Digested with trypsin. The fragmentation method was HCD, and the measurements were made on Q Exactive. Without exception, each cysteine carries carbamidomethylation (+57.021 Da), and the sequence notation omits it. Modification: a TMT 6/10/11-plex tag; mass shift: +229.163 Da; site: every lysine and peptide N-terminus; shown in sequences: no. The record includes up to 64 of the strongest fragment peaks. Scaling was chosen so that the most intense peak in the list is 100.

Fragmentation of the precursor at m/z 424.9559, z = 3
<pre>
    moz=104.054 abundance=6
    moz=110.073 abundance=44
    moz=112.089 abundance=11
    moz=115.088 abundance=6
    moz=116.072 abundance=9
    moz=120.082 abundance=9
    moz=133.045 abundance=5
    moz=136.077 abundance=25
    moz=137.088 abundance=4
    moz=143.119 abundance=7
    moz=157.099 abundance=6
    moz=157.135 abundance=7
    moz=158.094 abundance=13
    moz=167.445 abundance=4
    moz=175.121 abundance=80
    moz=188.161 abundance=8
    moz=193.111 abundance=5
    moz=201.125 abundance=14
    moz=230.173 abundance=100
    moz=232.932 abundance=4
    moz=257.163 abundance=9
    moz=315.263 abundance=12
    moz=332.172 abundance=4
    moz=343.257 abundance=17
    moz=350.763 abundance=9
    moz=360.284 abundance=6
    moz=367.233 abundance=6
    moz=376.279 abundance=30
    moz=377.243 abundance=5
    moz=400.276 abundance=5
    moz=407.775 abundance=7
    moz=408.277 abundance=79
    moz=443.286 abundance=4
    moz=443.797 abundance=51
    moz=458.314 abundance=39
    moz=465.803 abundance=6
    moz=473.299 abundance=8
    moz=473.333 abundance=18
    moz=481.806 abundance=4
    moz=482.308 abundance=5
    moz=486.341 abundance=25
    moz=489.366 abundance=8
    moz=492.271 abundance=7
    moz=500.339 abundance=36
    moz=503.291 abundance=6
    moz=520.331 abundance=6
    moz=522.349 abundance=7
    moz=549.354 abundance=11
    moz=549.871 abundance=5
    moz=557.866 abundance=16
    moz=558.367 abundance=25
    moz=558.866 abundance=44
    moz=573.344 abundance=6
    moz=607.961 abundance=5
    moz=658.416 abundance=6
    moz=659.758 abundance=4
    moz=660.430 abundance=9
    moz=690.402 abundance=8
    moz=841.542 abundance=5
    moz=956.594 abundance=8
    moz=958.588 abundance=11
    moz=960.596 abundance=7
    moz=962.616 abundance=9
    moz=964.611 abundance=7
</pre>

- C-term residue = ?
  The residue is arginine (R).

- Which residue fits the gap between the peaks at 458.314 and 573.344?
  Gap of 115.030 observed, consistent with residue mass 115.027 for aspartate (D).

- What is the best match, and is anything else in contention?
  LKDALVR - 99%

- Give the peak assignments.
  175.121 (y1), 458.314 (y4), 573.344 (y5), 465.803 (y6²⁺), 343.257 (b1), 350.763 (b2²⁺), 408.277 (b3²⁺), 443.797 (b4²⁺), 500.339 (b5²⁺), 549.871 (b6²⁺), 158.094 (y1-NH3), 257.163 (y2-NH3), 315.263 (a1), 112.089 (imm(R-NH3)), 230.173 (tag ion)

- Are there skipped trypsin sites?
  Missed after K2; count 1.